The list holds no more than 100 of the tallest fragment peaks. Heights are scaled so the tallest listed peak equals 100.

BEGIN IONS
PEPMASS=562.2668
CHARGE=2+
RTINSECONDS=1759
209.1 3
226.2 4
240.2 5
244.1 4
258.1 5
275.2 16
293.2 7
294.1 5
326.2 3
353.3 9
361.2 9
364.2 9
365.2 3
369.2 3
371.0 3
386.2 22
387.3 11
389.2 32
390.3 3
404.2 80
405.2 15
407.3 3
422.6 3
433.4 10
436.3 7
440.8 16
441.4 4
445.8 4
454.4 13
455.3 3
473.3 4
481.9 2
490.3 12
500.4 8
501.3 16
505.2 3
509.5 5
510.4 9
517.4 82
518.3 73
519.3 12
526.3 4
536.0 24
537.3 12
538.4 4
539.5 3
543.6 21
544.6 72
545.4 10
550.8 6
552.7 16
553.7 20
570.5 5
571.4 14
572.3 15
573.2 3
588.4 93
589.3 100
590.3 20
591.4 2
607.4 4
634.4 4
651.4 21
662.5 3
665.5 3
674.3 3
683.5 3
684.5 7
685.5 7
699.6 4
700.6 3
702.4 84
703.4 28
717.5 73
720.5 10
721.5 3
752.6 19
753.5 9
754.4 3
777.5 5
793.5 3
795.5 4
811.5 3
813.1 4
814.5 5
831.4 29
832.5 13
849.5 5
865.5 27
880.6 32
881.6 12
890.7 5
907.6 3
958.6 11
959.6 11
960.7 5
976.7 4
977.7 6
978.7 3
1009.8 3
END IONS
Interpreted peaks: y2 275.2, y3 404.2, y4 517.4, y5 588.4, y6 717.5, y7 880.6, y7++ 440.8, b2 244.1, b3 407.3, b5 607.4, b6 720.5, b7 849.5, y3-H2O 386.2, y4-NH3 500.4, y5-H2O 570.5, y5-NH3 571.4, b2-H2O 226.2, b3-H2O 389.2, b5-H2O 589.3, b6-H2O 702.4, b7-H2O 831.4, y3 isotope 405.2, b5-H2O isotope 590.3, b6-H2O isotope 703.4, b6 isotope 721.5, b7-H2O isotope 832.5, y7 isotope 881.6
ID: ENYEALEQK
Confidence: very high, 99%
Calculated mass: 1122.5193 Da; Bond coverage: 6 of 8; Cleavage: one end was not made by the enzyme; Stretches of unproven order: E1-N2, Q8-K9

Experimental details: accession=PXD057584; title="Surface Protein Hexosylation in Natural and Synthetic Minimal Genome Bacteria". The study's record names Mycoplasmoides genitalium G37 and Mycoplasma mycoides subsp. capri str. GM12. The study tests whether the surface protein hexosylation system, which uses hexoses cleaved from exogenous oligosaccharides, is conserved in minimal-genome mycoplasmas, including the synthetic minimal bacterium JCVI-Syn3A. Membrane-enriched proteins were digested and analysed by LC-MS/MS to find hexosylated peptides and sites. Stationary-phase cells grown in SP4 with maltose, PBS-washed, osmotically lysed, membranes pelleted at 36,000 x g; Rapigest, reduction/alkylation, trypsin/Lys-C digest, C18 cleanup; nanoLC C18 on Orbitrap Velos Pro, top-18 CID DDA. Conditions of this sample: strain: JCVI-Syn3A; material: membrane-enriched cell fraction; genotype: synthetic minimal genome; medium: SP4 medium with 3 mg/mL maltose; time: stationary phase; extract: trypsin/Lys-C digest, C18 cleanup. Digestion of the proteins employed trypsin. MS/MS acquired on LTQ Orbitrap Velos Pro. Fragment tolerance: 0.5 m/z.